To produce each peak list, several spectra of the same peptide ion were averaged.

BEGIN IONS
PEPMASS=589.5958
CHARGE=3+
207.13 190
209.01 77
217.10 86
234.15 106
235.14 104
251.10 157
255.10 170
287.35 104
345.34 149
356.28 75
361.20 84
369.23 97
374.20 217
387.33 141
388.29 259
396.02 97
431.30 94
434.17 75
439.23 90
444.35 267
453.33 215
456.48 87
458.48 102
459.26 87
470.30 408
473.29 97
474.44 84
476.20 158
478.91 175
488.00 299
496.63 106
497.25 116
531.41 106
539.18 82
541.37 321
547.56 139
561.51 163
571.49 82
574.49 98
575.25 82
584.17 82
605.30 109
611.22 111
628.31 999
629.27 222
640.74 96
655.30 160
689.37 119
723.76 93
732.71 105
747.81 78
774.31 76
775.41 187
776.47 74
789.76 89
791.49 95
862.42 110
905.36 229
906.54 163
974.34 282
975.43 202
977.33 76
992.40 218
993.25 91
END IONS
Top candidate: LHHAN[+0.9840]DTDSFSATNVH (confidence 99%)
Modified residues: deamidation on N5
Matched intensity: 50%
Bond coverage: 10 of 15
Source protein: Mlc titration factor A (mtfA, P76346)
Protein positions: 250-265
Annotation: {"628.31": "y6", "470.30": "y4", "541.37": "y5", "444.35": "b8-H2O++", "388.29": "b3 or y7++", "905.36": "b8", "629.27": "y6 13C", "992.40": "b9", "453.33": "b8++", "775.41": "y7", "255.10": "y2", "906.54": "b8 13C", "251.10": "b2", "345.34": "b6++", "689.37": "b6", "862.42": "y8", "496.63": "b9++", "369.23": "y3", "431.30": "a4", "993.25": "b9 13C", "747.81": "b14-H2O++", "977.33": "y9", "776.47": "y7 13C"}

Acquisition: The sample was obtained from Escherichia coli. The data were collected using HCD fragmentation. Fragment m/z values are accurate only to about 0.5.